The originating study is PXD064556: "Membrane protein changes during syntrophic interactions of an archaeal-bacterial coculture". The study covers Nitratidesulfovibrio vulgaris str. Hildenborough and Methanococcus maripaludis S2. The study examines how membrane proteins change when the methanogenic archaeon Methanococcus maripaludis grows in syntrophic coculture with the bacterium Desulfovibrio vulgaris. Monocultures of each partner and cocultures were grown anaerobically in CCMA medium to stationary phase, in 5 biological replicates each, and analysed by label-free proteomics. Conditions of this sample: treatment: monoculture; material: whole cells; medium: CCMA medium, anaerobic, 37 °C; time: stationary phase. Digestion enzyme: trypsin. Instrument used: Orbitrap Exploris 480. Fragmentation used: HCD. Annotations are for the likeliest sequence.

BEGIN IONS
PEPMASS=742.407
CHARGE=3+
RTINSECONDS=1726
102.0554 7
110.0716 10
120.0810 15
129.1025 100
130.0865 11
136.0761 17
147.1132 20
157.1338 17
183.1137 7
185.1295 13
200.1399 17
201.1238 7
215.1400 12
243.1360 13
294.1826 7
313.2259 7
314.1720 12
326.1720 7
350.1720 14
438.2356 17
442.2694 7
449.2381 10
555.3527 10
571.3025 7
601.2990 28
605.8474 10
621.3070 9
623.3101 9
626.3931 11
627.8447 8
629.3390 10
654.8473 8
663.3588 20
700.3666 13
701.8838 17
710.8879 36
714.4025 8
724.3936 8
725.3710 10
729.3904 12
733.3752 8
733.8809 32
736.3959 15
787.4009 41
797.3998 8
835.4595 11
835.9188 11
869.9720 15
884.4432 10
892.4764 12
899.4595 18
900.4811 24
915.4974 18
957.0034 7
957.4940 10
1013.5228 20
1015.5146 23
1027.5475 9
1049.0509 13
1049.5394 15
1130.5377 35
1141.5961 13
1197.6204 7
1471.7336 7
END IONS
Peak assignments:
- 147.1132: y1
- 294.1826: y2
- 438.2356: y4
- 601.2990: y5
- 700.3666: y6
- 787.4009: y7
- 900.4811: y8
- 1015.5146: y9
- 1130.5377: y10
- 1471.7336: y13
- 835.9188: y15(2+)
- 892.4764: y16(2+)
- 957.0034: y17(2+)
- 1013.5228: y18(2+)
- 1049.0509: y19(2+)
- 200.1399: b2
- 313.2259: b3
- 442.2694: b4
- 555.3527: b5
- 626.3931: b6
- 605.8474: b11(2+)
- 663.3588: b12(2+)
- 129.1025: y1-H2O
- 130.0865: y1-NH3
- 183.1137: b2-NH3
- 654.8473: b12-NH3(2+)
- 710.8879: b13-H2O(2+)
- 957.4940: b18-H2O(2+)
- 736.3959: prec-H2O(3+)
- 157.1338: int(AL-CO)
- 185.1295: int(AL)
- 201.1238: int(IS)
- 215.1400: int(LE-CO)
- 243.1360: int(LE)
- 314.1720: int(ALE)
- 350.1720: int(SVY)
- 102.0554: imm E
- 120.0810: imm F
- 136.0761: imm Y
ID: KALEIAKNNLDDISVYGSFK
Assignment confidence: 90%
Modified residues: none
Intensity explained: 70%
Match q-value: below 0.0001
Protein: Conserved hypothetical archaeal protein (MMP0934, Q6LYQ4)
Position in protein: 67-86
Observed mass: 2224.199 Da